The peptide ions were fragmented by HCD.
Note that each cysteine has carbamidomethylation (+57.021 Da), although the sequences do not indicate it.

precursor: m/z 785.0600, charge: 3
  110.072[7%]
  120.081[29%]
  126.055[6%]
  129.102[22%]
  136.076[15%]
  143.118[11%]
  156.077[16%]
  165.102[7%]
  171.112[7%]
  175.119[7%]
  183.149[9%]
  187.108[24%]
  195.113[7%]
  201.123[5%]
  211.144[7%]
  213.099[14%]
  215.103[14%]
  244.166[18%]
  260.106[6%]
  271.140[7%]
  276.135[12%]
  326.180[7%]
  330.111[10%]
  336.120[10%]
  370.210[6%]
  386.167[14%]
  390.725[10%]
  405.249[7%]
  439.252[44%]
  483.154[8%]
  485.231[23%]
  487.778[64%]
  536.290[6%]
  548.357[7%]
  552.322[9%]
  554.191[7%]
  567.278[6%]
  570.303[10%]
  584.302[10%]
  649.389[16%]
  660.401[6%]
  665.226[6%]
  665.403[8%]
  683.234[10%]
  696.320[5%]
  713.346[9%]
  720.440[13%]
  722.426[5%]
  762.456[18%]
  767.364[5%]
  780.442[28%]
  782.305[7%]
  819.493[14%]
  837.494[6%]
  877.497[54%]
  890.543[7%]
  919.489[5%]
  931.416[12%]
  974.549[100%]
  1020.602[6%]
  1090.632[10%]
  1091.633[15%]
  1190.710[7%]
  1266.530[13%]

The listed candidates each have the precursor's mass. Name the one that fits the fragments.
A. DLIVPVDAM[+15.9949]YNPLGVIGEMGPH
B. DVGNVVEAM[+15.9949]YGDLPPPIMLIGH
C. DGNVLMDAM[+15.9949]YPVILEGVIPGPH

DVGNVVEAM[+15.9949]YGDLPPPIMLIGH, candidate B. Matched b and y ions per candidate: 1 for A, 17 for B and 2 for C.

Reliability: 0.99
Fragment matches: y9 = 974.549; y9(2+) = 487.778; y8 = 877.497; y8(2+) = 439.252; y7 = 780.442; a2 = 187.108; b5 = 485.231; y1 = 156.077; Imm-Y = 136.076; b4 = 386.167; y2 = 213.099; b2 = 215.103; b12 = 1266.530; b9 = 931.416; internal IG-CO = 143.118; internal YGD = 336.120; y5 = 570.303; y7(2+) = 390.725; b6 = 584.302; internal LP-CO = 183.149; internal PPIML = 552.322; b7 = 713.346; internal PPIMLI = 665.403; internal M[+15.9949]YGD = 483.154; y3 = 326.180; internal PP = 195.113; internal IG = 171.112; internal LPPP = 405.249; internal VGN = 271.140; Imm-H = 110.072; internal LP = 211.144; b6-NH3 = 567.278; internal PPPIM = 536.290; internal VGNV = 370.210; b7-NH3 = 696.320